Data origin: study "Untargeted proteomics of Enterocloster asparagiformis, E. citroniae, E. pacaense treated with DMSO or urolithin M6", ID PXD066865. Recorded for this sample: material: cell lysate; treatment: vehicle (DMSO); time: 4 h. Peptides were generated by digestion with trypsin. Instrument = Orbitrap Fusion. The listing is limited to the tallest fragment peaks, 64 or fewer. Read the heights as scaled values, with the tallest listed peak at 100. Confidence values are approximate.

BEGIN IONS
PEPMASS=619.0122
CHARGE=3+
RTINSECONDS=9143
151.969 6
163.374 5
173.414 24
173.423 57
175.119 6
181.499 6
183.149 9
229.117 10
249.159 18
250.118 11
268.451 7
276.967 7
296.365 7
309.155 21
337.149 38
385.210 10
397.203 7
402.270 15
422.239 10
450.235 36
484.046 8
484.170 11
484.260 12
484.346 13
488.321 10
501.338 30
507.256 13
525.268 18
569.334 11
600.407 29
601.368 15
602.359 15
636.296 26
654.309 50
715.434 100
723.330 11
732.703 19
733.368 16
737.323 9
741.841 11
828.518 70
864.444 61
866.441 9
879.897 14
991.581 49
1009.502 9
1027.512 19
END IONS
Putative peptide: EPGALGEPLYLDVVAALK
Match confidence: 90%
PTMs: none; Calculated monoisotopic mass: 1854.0139 Da; Mass error: +0.5 ppm; Explained intensity: 62%; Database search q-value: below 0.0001; From protein: Pyruvate:ferredoxin oxidoreductase (nifJ, A0A3E2VL12); Position in protein: 332-349; Protein's organism: Enterocloster citroniae; Precursor neutral mass: 1854.015 Da; Order taken from the database: E1-G6, P8-L9, A15-K18
What each peak is:
229.117 int. LD
337.149 b4-H2O
385.210 int. DVVA
402.270 y4
450.235 b5-H2O
501.338 y5
507.256 b6-H2O
525.268 b6
600.407 y6
601.368 y11++
636.296 b7-H2O
654.309 b7
715.434 y7
828.518 y8
864.444 b9
991.581 y9
1009.502 b10-H2O
1027.512 b10